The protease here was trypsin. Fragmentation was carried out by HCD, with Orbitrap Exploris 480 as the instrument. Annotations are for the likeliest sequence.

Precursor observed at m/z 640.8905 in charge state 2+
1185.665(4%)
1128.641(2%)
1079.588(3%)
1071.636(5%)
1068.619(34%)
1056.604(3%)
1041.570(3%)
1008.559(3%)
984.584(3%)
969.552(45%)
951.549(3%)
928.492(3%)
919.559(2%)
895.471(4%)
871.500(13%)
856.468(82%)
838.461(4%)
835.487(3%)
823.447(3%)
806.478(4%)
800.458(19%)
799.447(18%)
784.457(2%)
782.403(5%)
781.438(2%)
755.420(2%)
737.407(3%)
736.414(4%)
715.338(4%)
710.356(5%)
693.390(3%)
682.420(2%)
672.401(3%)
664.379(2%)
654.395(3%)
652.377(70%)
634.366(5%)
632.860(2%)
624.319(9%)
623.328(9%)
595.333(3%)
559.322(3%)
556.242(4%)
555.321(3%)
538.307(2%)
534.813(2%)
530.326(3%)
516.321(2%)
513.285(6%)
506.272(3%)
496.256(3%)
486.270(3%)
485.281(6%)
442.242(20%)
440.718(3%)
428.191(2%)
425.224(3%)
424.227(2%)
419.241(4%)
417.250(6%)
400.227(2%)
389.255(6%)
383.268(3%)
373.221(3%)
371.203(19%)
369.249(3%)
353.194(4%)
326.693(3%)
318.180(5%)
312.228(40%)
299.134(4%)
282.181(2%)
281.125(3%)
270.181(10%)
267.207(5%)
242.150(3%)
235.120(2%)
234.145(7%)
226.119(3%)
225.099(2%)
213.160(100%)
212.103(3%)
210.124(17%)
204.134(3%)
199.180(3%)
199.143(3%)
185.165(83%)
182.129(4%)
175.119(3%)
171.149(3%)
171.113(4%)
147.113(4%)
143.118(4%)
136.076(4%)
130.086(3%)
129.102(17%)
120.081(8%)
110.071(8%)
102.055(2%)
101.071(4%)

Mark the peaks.
147.113: y1 +K; 234.145: y2 +S; 371.203: y3 +H; 442.242: y4 +A; 555.321: y5 +I; 652.377: y6 +P; 326.693: y6 2+; 799.447: y7 +F; 400.227: y7 2+; 856.468: y8 +G; 969.552: y9 +I; 485.281: y9 2+; 1068.619: y10 +V; 534.813: y10 2+; 213.160: b2 +LV; 312.228: b3 +V; 129.102: y1-H2O; 130.086: y1-NH3; 353.194: y3-H2O; 424.227: y4-H2O; 634.366: y6-H2O; 318.180: y6-NH3 2+; 781.438: y7-H2O; 838.461: y8-H2O; 951.549: y9-H2O; 185.165: a2; 143.118: int IG-CO; 171.113: int IG; 171.149: int VV-CO; 199.143: int VV; 225.099: int HS; 270.181: int VIG; 282.181: int PIA; 369.249: int VVIG; 417.250: int VIGF; 419.241: int PIAH; 506.272: int PIAHS; 110.071: Imm-H; 120.081: Imm-F

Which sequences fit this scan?
LVVIGFPIAHSK
Confidence: 0.99

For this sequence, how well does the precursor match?
The m/z should be 640.8899 in theory, so the error is +0.9 ppm.